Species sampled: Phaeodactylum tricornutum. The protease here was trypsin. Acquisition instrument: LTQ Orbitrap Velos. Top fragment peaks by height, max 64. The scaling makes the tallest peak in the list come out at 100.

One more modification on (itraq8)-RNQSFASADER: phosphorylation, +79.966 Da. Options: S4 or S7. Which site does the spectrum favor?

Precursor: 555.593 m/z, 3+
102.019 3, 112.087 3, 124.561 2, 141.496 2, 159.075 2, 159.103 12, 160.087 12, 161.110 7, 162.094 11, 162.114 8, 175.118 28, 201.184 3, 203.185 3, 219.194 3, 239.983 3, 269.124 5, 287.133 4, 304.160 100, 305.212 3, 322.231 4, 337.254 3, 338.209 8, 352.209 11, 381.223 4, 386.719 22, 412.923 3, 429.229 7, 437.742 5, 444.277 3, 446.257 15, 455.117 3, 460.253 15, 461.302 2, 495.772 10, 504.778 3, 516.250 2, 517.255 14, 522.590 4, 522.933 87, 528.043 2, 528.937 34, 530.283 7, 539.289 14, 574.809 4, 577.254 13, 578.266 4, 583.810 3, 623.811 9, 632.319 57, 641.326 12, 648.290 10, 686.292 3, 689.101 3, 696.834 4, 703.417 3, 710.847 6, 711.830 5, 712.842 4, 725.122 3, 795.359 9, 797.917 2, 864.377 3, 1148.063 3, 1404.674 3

The observation of y5 at 577.254, y6 at 648.290 and y7 at 795.359 is consistent with S4 and inconsistent with S7. Site assignment: S4 ((itraq8)-RNQS(ph)FASADER).

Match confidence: 0.99
What each peak is: y2 304.160, p-H3PO4^3 522.933, b9-H3PO4^2 632.319, y1 175.118, b4-H3PO4^2 386.719, b5-H3PO4^2 460.253, b7-H3PO4^2 539.289, y5 577.254, b3^2 352.209, b6-H3PO4^2 495.772, y6 648.290, y7 795.359, b8-H3PO4^2 574.809, b10-H3PO4^2 696.834, y2-NH3 287.133, y8-H3PO4 864.377, b3 703.417, imm. R-NH3 112.087, tag ion 305.212, internal-AS 159.075